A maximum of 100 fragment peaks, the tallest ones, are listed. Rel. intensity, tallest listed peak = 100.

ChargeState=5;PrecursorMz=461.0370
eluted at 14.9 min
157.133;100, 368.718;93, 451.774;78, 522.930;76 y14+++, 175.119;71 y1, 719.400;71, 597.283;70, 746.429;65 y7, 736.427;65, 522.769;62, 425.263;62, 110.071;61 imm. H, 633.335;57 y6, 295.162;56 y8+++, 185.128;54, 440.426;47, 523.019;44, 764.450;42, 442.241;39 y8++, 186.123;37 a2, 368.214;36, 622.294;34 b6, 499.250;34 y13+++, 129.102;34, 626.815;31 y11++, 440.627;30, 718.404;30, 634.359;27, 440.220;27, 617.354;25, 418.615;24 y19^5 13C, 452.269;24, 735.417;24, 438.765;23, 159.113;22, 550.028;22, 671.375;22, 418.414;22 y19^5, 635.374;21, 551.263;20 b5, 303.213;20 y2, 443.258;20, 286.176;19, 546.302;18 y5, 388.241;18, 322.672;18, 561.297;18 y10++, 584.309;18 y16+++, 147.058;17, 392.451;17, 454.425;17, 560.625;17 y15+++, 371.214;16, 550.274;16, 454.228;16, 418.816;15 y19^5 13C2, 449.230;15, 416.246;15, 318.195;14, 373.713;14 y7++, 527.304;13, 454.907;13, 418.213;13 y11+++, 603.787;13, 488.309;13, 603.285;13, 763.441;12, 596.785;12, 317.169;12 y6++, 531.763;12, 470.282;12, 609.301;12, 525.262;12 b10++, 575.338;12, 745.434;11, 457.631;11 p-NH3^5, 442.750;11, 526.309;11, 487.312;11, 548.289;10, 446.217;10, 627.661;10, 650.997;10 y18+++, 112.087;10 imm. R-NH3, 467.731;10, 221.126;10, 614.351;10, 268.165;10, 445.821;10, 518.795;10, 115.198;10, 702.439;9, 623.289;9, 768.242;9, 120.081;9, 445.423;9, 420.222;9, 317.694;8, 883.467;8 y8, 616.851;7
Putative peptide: NVHAEALADKMTHHLSGGEKR (near certain)
Modifications: none
Chemical formula: C96H157N33O31S
Precursor error: +1.8 ppm
Bond coverage: 14 of 20
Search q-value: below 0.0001
Protein: Cobalt ABC transporter, ATPase subunit (Amuc_1198, B2URD8)
Protein positions: 126-146
Species: Akkermansia muciniphila
Precursor neutral mass: 2300.149 Da
Looks chimeric with: AITFVGRR, charge 2, m/z 460.28; its peaks: b2 185.128, b3 286.176, y3 388.241, y4 487.312, b7 745.434

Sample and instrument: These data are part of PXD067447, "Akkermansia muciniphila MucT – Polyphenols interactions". The analysed material came from Akkermansia muciniphila ATCC BAA-835. The sample: strain: MucT (ATCC BAA-835); material: cells; medium: basal medium; treatment: vehicle control; time: 21 h. Cleaved with trypsin. Tandem mass spectra were obtained on Orbitrap Exploris 480 by means of HCD fragmentation.